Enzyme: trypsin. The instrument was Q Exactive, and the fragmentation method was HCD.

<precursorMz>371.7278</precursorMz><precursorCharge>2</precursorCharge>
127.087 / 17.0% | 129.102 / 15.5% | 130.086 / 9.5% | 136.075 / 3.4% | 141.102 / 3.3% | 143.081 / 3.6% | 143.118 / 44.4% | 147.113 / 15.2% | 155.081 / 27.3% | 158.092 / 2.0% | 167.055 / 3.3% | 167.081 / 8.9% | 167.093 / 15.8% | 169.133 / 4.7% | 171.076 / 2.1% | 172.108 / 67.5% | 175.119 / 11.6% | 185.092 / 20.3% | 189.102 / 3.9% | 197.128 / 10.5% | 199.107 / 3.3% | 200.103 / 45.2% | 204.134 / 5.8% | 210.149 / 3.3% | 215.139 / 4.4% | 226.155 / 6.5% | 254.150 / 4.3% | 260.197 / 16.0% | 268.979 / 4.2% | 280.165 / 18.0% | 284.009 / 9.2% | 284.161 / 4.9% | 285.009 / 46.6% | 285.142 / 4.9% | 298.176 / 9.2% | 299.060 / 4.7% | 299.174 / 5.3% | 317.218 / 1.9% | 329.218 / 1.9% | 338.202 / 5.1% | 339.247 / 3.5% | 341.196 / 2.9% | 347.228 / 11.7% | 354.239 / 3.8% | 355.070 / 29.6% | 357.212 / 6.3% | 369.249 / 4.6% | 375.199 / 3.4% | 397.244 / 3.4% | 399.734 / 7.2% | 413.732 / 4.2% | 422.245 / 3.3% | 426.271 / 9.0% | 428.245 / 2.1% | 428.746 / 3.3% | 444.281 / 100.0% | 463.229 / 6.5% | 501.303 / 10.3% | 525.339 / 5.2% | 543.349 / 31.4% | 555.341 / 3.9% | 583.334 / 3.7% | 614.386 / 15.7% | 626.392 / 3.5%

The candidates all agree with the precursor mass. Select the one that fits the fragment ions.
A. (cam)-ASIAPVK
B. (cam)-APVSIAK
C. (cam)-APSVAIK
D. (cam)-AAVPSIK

D, i.e. (cam)-AAVPSIK. Ion types: b and y; matched: 2 for A, 2 for B, 3 for C and 8 for D.

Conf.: 0.85
Assigned peaks: 147.113 (y1), 260.197 (y2), 347.228 (y3), 444.281 (y4), 543.349 (y5), 614.386 (y6), 200.103 (b2), 299.174 (b3), 129.102 (y1-H2O), 130.086 (y1-NH3), 329.218 (y3-H2O), 426.271 (y4-H2O), 525.339 (y5-H2O), 172.108 (a2), 167.081 (int PS-H2O), 169.133 (int VP-CO), 185.092 (int PS), 197.128 (int VP), 280.165 (int PSI-H2O), 284.161 (int VPS), 298.176 (int PSI), 397.244 (int VPSI)